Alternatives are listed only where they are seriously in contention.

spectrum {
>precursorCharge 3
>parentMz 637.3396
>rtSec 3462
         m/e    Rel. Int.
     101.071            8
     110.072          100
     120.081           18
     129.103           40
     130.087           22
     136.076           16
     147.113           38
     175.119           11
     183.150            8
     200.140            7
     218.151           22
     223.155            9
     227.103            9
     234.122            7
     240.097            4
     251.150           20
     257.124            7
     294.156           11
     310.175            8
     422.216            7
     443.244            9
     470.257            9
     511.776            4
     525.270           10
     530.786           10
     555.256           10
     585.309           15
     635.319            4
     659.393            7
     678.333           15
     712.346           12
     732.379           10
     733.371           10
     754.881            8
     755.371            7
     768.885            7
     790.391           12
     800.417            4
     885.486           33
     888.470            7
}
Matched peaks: y1 at 147.113 | y2 at 218.151 | y6 at 659.393 | y8 at 885.486 | y8 2+ at 443.244 | y9 2+ at 511.776 | y15 3+ at 585.309 | b2 at 294.156 | b3 at 422.216 | b5 at 678.333 | b7 at 888.470 | b12 2+ at 754.881 | b13 2+ at 790.391 | y1-NH3 at 130.087 | y2-H2O at 200.140 | y14-NH3 2+ at 800.417 | a1 at 129.103 | LH-CO internal at 223.155 | PE internal at 227.103 | LH internal at 251.150 | QQ internal at 257.124 | PEWAA internal at 555.256 | immonium Q at 101.071 | immonium H at 110.072
Candidate sequences:
  (+43.01)-LHQQQPLHPEWAALAK: near certain, 99%
Mods: carbamylation on the N-terminus; Formula: C87H132N26O23; Matched intensity: 74%; Protein: Methylmalonyl-CoA mutase, mitochondrial (MMUT, P22033); Organism: Homo sapiens; Measured neutral mass: 1908.997 Da

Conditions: The sample derives from Homo sapiens. Recorded for this sample: material: liver tissue; method: LC-MS/MS, Q Exactive HF. The spectra were recorded with HCD fragmentation.